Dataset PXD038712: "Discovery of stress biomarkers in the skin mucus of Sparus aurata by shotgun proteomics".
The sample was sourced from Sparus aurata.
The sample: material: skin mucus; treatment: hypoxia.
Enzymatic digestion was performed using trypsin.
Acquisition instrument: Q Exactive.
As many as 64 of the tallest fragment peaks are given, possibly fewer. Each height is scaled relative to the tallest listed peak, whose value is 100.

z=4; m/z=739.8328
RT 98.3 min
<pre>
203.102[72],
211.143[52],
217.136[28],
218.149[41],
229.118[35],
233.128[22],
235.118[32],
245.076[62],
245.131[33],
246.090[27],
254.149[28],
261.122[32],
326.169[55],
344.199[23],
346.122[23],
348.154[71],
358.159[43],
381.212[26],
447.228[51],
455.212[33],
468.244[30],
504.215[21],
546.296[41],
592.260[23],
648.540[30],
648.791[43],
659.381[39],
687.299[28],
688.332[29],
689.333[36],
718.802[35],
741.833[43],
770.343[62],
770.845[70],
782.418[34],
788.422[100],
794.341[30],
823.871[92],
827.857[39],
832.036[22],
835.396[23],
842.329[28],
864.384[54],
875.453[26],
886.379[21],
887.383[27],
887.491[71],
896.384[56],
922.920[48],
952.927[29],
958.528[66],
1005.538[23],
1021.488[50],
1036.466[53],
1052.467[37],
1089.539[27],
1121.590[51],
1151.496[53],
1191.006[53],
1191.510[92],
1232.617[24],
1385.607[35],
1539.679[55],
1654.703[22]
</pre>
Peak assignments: 203.102 b2, 218.149 y2, 326.169 int(PID), 346.122 int(DET), 348.154 b3-H2O, 358.159 int(IDE), 381.212 y3, 455.212 int(PIDE), 468.244 y4, 648.540 y23(4+), 648.791 y23(4+) iso1, 687.299 int(PIDETM), 688.332 y6, 741.833 y13(2+), 770.343 y14(2+), 770.845 y14(2+) iso1, 794.341 y21(3+), 827.857 y15(2+), 832.036 y22(3+), 835.396 y7, 864.384 y23(3+), 887.383 y16-H2O(2+), 896.384 y16(2+), 952.927 y17(2+), 1036.466 y9, 1151.496 y10, 1191.006 y21(2+), 1191.510 y21(2+) iso1, 1385.607 y12, 1539.679 y14, 1654.703 y15
Plausible peptides:
#1 TTYPIDETMIHN(+0.98)GPPHDSNFGYSYAK 99%
Calculated monoisotopic mass: 2955.3021 Da; Error: -0.0 ppm; Cleavages seen: 17 of 25; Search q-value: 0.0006; From protein: GDP-L-fucose synthase (GFUS, A0A671UWY8); Neutral mass: 2955.302 Da